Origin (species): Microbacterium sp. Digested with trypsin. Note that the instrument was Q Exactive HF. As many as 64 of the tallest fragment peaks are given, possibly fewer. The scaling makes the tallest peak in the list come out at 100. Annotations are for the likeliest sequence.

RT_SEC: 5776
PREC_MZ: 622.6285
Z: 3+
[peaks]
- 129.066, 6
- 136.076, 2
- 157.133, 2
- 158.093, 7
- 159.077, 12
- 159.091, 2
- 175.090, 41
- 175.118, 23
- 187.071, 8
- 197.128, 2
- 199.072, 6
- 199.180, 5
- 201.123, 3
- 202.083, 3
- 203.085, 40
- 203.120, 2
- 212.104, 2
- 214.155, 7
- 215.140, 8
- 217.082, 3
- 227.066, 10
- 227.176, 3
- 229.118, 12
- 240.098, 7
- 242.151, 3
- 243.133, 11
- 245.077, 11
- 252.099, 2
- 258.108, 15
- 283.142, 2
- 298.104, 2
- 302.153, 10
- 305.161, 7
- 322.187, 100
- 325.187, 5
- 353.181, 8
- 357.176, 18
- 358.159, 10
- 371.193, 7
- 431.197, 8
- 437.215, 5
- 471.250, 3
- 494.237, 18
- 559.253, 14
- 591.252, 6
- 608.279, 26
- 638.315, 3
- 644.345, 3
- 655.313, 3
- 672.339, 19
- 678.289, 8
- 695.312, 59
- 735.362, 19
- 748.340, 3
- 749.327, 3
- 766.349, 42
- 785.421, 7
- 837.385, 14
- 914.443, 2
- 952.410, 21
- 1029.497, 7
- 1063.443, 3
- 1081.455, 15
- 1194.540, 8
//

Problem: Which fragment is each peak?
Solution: {"158.093": "y1-NH3", "159.077": "int AS", "175.090": "a2", "175.118": "y1", "187.071": "int DA", "199.180": "int IL-CO", "201.123": "int VE-CO", "202.083": "int SN", "203.085": "b2", "214.155": "int QI-CO", "215.140": "int LE-CO", "217.082": "int ED-CO", "227.066": "int ED-H2O", "227.176": "int IL", "229.118": "int VE", "240.098": "int EQ-H2O", "242.151": "int QI", "243.133": "int LE", "245.077": "int ED", "258.108": "int EQ", "302.153": "b3", "305.161": "y2-NH3", "322.187": "y2", "353.181": "int EQI-H2O", "357.176": "int VEQ", "358.159": "int LED", "371.193": "int EQI", "431.197": "b4", "437.215": "y3", "494.237": "y4", "559.253": "b5", "591.252": "y5-NH3", "608.279": "y5", "644.345": "a6", "655.313": "b6-NH3", "672.339": "b6", "678.289": "y6-NH3", "695.312": "y6", "748.340": "y7-H2O", "749.327": "y7-NH3", "766.349": "y7", "785.421": "b7", "837.385": "y8", "952.410": "y9", "1029.497": "b9", "1063.443": "y10-H2O", "1081.455": "y10", "1194.540": "y11"}

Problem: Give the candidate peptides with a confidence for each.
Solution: AMVEQILEDAASNGDFR
How sure: confident, 99%

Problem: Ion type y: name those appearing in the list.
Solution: y1, y2, y3, y4, y5, y6, y7, y8, y9, y10 and y11.

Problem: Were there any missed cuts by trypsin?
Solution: Zero.